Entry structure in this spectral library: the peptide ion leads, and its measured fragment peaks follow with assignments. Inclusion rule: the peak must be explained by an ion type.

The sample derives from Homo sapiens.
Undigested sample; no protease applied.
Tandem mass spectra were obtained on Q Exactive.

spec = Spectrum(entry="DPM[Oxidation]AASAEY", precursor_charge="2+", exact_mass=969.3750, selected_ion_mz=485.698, mass_to_charge=np.array([136.076,159.076,173.092,182.081,201.087,219.080,245.096,290.117,293.113,296.125,316.133,342.113,360.123,367.162,387.169,403.164,413.149,431.160,438.200,474.203,502.196,525.232,571.218,589.228,596.266,642.254,660.265,725.307,771.297,789.305]), h=np.array([72,3,3,100,3,4,21,3,30,2,17,4,17,3,20,6,2,43,6,9,53,2,37,19,5,19,17,9,4,11]), assignment=["imm(Y)","int(AS)","int(AE-CO)","y1","int(AE)","int(M[Oxidation]A)","int(PM[Oxidation])","int(M[Oxidation]AA)","y2-H2O","b3-CH4SO","int(PM[Oxidation]A)","b3-H2O","b3","b4-CH4SO","int(PM[Oxidation]AA)","a4","b4-H2O","b4","b5-CH4SO","a5","b5","b6-CH4SO","b6-H2O","b6","b7-CH4SO","b7-H2O","b7","b8-CH4SO","b8-H2O","b8"])
Confidence: firm, 99%